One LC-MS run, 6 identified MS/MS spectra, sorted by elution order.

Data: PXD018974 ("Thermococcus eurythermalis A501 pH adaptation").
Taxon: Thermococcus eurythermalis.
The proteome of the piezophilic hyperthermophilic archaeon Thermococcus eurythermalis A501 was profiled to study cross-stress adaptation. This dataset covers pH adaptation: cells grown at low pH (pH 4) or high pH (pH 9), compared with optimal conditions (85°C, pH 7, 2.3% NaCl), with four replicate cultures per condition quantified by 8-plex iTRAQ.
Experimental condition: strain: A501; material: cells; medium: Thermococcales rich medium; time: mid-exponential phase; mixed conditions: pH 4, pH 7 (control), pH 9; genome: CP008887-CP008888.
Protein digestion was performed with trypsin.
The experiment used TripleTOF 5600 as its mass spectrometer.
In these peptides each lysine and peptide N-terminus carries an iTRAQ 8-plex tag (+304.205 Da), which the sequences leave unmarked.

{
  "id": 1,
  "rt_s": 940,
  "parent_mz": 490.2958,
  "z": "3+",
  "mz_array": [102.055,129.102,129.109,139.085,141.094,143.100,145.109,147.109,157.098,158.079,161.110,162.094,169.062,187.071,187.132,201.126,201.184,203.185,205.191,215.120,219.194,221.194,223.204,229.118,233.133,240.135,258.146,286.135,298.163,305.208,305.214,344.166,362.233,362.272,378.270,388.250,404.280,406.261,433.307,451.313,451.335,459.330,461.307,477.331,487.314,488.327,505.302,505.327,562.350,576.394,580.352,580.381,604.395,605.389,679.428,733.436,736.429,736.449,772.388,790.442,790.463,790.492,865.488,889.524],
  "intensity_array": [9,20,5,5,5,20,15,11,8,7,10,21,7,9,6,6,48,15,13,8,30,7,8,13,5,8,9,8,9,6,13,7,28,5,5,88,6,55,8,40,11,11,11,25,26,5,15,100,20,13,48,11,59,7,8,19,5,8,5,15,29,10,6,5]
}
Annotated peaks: 102.06 (immonium E), 129.10 (internal-GV-CO), 157.10 (internal-GV), 169.06 (internal-EG-H2O), 187.07 (internal-EG), 201.13 (internal-VE-CO), 229.12 (internal-VE), 286.14 (internal-VEG), 305.21 (intact tag), 378.27 (a1), 406.26 (b1), 433.31 (y1-H2O), 451.31 (y1), 477.33 (a2), 487.31 (b2-H2O), 505.33 (b2), 562.35 (y2-H2O), 576.39 (a3), 580.35 (y2), 604.40 (b3), 605.39 (b3 M+1), 679.43 (y3), 733.44 (b4), 736.45 (y4), 790.46 (b5), 865.49 (y5), 889.52 (b6)
Peptide: TVVEGVEK
Assignment confidence: secure
Other possibilities: none in contention

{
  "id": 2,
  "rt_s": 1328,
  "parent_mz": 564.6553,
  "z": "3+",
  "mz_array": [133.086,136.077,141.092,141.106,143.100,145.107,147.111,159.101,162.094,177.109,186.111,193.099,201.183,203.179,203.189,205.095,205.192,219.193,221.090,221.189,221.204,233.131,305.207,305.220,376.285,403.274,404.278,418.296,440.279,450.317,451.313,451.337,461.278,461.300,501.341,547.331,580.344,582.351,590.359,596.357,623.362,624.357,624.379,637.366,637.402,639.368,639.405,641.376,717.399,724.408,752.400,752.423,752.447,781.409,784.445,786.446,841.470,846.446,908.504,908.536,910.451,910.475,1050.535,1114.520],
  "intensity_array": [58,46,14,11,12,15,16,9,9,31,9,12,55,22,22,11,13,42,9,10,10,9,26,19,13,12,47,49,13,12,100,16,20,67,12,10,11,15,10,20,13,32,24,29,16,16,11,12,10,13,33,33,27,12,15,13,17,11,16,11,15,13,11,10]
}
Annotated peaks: 136.08 (immonium Y), 305.21 (intact tag), 376.29 (a1), 404.28 (b1), 451.31 (y1), 461.30 (b2), 580.34 (y2), 596.36 (a3), 624.36 (b3), 637.37 (y3), 752.42 (b4), 784.45 (y4), 841.47 (y5), 908.50 (b6)
Peptide: VGYQVGFGEK
Assignment confidence: secure
Other possibilities: none in contention

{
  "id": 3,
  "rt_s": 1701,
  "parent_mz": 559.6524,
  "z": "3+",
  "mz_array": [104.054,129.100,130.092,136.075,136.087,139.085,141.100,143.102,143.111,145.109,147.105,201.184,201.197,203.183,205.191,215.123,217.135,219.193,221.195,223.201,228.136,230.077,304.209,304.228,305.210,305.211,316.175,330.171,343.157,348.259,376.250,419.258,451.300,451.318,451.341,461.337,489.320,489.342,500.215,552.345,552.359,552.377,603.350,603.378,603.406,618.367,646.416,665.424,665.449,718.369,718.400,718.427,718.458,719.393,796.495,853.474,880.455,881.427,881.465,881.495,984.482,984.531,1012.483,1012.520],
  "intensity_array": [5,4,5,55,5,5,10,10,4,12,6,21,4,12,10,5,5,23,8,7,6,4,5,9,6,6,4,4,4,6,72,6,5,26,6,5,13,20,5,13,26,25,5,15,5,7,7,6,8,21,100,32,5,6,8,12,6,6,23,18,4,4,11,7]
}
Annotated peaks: 104.05 (immonium M), 136.08 (immonium Y), 228.14 (internal-LN), 230.08 (internal-ND), 305.21 (intact tag), 343.16 (internal-LND), 348.26 (a1), 376.25 (b1), 451.32 (y1), 461.34 (a2), 489.34 (b2), 552.36 (y2), 603.38 (b3), 665.45 (y3), 718.40 (b4), 719.39 (b4 M+1), 796.50 (y4), 853.47 (a5), 881.47 (b5), 1012.52 (b6)
Peptide: ALNDYMITK
Assignment confidence: secure
Other possibilities: none in contention

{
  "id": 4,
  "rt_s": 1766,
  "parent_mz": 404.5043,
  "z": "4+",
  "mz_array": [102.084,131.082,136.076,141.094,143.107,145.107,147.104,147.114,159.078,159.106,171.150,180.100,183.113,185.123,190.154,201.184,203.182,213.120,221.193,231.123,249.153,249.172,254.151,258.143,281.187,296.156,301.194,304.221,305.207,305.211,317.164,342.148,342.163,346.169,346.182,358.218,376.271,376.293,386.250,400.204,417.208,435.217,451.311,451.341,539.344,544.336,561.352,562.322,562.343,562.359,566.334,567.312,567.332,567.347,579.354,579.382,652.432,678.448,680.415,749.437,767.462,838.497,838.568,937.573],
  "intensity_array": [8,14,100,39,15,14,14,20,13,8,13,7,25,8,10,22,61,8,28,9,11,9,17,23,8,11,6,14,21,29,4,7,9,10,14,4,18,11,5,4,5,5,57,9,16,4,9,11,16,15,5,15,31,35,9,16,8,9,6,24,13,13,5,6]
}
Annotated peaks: 136.08 (immonium Y), 258.14 (internal-SAV), 305.21 (intact tag), 376.29 (a1), 451.31 (y1), 539.34 (a2), 562.34 (y2-NH3), 567.35 (b2), 579.38 (y2), 652.43 (a3), 678.45 (y3), 680.42 (b3), 749.44 (b4-H2O), 767.46 (b4), 838.50 (b5), 937.57 (b6)
Peptide: VYLSAVVQK
Assignment confidence: secure
Other possibilities: none in contention

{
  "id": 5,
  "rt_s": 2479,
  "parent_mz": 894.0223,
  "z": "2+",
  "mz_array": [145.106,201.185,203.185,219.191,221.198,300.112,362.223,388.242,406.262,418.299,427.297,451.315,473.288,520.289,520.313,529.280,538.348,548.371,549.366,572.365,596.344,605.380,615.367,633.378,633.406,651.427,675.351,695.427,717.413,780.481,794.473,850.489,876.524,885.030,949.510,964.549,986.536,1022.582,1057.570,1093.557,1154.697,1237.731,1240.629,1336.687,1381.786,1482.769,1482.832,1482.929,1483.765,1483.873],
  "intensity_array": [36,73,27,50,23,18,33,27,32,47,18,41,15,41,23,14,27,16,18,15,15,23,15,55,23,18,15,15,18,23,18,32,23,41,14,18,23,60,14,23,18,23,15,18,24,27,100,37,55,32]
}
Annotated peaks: 406.26 (b1), 451.32 (y1), 520.31 (b2), 538.35 (y2), 605.38 (a3), 615.37 (b3-H2O), 633.38 (b3), 633.41 (y3-H2O), 651.43 (y3), 780.48 (b4), 876.52 (b5-NH3), 885.03 (p-H2O²⁺), 1022.58 (b6), 1154.70 (y7), 1381.79 (y9)
Peptide: TNIFLENLSK
Assignment confidence: secure
Other possibilities: none in contention

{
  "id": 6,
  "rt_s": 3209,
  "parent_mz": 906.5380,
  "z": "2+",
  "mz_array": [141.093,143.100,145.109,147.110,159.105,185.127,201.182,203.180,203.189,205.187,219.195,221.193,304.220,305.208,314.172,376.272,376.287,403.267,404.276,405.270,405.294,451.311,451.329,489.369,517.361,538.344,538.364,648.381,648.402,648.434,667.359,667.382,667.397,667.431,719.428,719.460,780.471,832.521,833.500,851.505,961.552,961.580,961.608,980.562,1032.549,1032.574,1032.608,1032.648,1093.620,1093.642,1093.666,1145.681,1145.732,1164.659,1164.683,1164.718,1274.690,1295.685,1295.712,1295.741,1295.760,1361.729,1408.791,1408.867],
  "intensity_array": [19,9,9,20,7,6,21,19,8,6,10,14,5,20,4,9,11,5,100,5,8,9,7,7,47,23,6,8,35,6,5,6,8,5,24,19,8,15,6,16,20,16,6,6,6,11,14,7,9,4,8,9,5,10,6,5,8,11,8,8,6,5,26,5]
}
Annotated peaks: 185.13 (internal-AL), 305.21 (intact tag), 314.17 (internal-ALE), 376.29 (a1), 404.28 (b1), 451.31 (y1), 489.37 (a2), 517.36 (b2), 538.34 (y2), 648.38 (y9²⁺), 648.40 (b3), 667.40 (y3), 719.43 (b4), 780.47 (y4), 832.52 (b5), 833.50 (y5-H2O), 851.51 (y5), 961.58 (b6), 980.56 (y6), 1032.61 (b7), 1093.64 (y7), 1145.68 (b8), 1164.68 (y8), 1274.69 (b9), 1295.71 (y9), 1361.73 (b10), 1408.79 (y10)
Peptide: VIMALEALESK
Assignment confidence: secure
Other possibilities: none in contention